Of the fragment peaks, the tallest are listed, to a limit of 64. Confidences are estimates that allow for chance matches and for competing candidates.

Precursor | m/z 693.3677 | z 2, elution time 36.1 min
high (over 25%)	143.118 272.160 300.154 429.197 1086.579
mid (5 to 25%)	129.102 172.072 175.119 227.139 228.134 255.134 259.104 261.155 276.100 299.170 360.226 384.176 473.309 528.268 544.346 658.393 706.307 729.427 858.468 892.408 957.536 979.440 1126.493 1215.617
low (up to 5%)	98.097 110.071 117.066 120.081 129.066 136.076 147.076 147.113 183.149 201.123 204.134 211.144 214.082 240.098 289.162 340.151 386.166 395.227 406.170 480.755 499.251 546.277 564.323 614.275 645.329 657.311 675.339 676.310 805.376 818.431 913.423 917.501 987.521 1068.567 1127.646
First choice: (cam)-LEEVEANAIVGGK
Posterior probability: 0.80
Runners-up: anything else (0.20)
Precursor neutral mass: 1384.721 Da
Fragment ions: {"y_1-H2O": 129.10, "a_1": 143.12, "y_1": 147.11, "y_2": 204.13, "y_3": 261.16, "a_2": 272.16, "int NAI": 299.17, "b_2": 300.15, "y_4": 360.23, "int EANA": 386.17, "b_3": 429.20, "y_5": 473.31, "b_4": 528.27, "y_6": 544.35, "b_5": 657.31, "y_7": 658.39, "y_8": 729.43, "y_9": 858.47, "b_8": 913.42, "y_10": 957.54, "y_11-H2O": 1068.57, "y_11": 1086.58, "y_12": 1215.62}

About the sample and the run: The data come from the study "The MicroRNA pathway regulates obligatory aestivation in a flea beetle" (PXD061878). Taxon: Psylliodes chrysocephalus. The study asks whether the microRNA pathway regulates obligatory summer dormancy (aestivation) in the cabbage stem flea beetle. Female adults fed dsRNA against Dicer-1 and Drosha, or control dsRNA against GFP, were sampled before aestivation (5 days) and during aestivation (15 days), with controls also at 30 days. Whole-body proteomes were compared by label-free quantification. Sample details: material: whole body, adult females (pool of 4). Proteolysis: trypsin. Which instrument and fragmentation? Q Exactive and HCD.